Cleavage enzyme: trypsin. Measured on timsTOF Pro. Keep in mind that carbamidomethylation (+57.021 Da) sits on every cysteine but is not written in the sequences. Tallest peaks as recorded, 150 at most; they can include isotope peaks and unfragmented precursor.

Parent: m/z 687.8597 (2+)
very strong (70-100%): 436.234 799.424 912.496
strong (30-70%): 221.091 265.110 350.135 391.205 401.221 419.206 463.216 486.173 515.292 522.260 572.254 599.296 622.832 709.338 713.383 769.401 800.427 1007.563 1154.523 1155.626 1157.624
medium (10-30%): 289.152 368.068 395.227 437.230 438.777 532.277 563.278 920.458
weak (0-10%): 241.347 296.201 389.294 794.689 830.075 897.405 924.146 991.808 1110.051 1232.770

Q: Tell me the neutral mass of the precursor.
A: Multiplying (m/z − 1.00728) by 2 gives a neutral mass of 1373.705 Da.

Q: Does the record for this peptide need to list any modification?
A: No, none.

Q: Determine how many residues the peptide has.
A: It has 11 residues.

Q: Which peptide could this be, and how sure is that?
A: GYELLSLYFNR
Match confidence: firm

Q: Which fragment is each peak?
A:
m/z 912.496: y7
m/z 436.234: y3
m/z 799.424: y6
m/z 599.296: y4
m/z 463.216: b4
m/z 800.427: y6 M+1
m/z 350.135: b3
m/z 391.205: y6-H2O^2+
m/z 1007.563: y8-H2O
m/z 221.091: b2
m/z 419.206: y3-NH3

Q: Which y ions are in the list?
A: y3, y4, y6 and y7.

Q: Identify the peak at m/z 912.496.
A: m/z 912.496 is due to y7, that is, the last 7 residues (LSLYFNR), charge 1+.

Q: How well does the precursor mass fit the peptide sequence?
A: The computed m/z is 687.8563; the error is therefore +5.0 ppm.

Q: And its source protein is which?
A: Transcriptional regulator, AraC family (SAMN05444388_108118, A0A1M5REC4), residues 156 to 166; the same sequence is also encoded elsewhere (other genes: 1).